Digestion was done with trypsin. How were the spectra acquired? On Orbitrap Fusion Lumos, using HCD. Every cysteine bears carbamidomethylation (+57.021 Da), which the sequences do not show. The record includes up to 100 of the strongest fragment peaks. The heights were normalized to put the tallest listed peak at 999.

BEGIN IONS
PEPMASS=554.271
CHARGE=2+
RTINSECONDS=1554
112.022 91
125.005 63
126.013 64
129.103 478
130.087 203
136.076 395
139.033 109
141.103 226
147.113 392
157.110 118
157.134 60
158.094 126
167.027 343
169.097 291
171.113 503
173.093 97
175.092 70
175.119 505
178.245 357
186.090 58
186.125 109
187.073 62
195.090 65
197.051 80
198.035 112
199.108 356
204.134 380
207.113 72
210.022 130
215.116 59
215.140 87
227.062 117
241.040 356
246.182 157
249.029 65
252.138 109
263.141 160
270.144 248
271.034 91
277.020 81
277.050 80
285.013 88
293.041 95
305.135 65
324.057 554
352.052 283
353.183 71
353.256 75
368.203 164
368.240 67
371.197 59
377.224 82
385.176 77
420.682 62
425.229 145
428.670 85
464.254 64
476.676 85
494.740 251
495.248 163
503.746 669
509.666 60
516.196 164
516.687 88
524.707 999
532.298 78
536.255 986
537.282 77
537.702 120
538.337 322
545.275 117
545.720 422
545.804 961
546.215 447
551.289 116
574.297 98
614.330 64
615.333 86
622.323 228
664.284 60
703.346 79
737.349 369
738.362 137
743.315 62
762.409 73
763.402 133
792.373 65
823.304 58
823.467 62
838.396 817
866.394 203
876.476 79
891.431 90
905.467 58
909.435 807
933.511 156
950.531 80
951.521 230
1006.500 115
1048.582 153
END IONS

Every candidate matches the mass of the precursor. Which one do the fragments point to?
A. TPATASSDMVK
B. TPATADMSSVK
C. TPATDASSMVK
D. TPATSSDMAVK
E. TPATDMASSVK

C fits best.

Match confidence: 0.99
Assignments:
mz,ion
129.103,y1-H2O
130.087,y1-NH3
147.113,y1
171.113,a2
199.108,b2
246.182,y2
252.138,b3-H2O
270.144,b3
353.183,b4-H2O
371.197,b4
377.224,y3
464.254,y4
494.740,y10-H2O++
503.746,y10++
551.289,y5
622.323,y6
737.349,y7
838.396,y8
891.431,y9-H2O
909.435,y9
1006.500,y10